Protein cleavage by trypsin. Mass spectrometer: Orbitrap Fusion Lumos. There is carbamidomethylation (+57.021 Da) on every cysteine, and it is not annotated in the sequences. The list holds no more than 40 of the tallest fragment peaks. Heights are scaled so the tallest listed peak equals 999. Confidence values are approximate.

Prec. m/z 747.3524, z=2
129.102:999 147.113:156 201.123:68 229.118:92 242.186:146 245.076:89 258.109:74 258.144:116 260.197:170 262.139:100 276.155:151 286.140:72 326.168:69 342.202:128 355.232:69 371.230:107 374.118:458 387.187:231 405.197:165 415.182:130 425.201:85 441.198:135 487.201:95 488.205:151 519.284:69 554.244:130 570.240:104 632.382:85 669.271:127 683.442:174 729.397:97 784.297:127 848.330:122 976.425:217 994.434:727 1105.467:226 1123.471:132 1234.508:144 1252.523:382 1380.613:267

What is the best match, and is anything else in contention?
{"IKEEPLDDEYDK": "almost certain"}

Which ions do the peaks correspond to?
y(1) +K 147.113
y(2) +D 262.139
y(3) +Y 425.201
y(4) +E 554.244
y(5) +D 669.271
y(6) +D 784.297
y(8) +PL 994.434
y(9) +E 1123.471
y(10) +E 1252.523
y(11) +K 1380.613
b(2) +IK 242.186
b(3) +E 371.230
y(1)-H2O 129.102
y(8)-H2O 976.425
y(9)-H2O 1105.467
y(10)-H2O 1234.508
int(LD-CO) 201.123
int(LD) 229.118
int(DE) 245.076
int(KE) 258.144
int(PLD) 326.168
int(KEE) 387.187
int(PLDD) 441.198
int(PLDDE) 570.240

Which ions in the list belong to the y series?
y1, y2, y3, y4, y5, y6, y8, y9, y10 and y11.